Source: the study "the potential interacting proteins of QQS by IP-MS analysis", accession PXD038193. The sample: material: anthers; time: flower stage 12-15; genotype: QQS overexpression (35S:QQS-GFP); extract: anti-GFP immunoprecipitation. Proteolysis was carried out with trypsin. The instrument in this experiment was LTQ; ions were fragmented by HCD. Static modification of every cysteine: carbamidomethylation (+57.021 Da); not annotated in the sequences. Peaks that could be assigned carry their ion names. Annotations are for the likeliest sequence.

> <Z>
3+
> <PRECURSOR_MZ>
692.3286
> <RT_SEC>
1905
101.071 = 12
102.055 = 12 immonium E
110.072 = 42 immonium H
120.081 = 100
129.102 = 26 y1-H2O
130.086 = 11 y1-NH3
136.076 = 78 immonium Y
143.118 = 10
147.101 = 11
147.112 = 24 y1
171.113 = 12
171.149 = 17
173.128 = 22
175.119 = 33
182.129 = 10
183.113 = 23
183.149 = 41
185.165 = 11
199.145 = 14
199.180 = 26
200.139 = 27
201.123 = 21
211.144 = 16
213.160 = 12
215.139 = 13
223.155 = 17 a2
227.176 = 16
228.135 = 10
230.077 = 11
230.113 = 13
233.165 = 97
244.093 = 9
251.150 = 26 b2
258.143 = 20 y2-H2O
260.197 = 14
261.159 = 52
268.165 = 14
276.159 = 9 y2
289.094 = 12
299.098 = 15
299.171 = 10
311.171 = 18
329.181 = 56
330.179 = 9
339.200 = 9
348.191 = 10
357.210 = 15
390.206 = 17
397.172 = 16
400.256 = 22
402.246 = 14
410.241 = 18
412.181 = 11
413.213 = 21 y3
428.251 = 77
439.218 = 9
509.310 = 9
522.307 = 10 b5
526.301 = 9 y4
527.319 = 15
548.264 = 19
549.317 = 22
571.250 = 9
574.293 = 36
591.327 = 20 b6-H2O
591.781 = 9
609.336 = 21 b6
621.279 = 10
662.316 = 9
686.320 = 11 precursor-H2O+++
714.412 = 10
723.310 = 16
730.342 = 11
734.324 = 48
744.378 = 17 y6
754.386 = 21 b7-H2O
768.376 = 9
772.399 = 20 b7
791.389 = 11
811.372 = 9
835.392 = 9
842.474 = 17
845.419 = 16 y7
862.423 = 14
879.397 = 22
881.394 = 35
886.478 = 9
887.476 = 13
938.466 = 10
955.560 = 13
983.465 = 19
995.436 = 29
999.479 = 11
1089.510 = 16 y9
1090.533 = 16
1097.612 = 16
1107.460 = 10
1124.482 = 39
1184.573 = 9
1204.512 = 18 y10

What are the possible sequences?
HLVTASYVDDETSMLHEK, probability 99%
Further peaks fit a co-eluting peptide: FLENFCGDQVR, 2+, precursor 692.82. Ions: y1 175.119, b2 261.159, b3 390.206, y3 402.246, y5 574.293, y6 734.324, y7 881.394, y8 995.436, y9 1124.482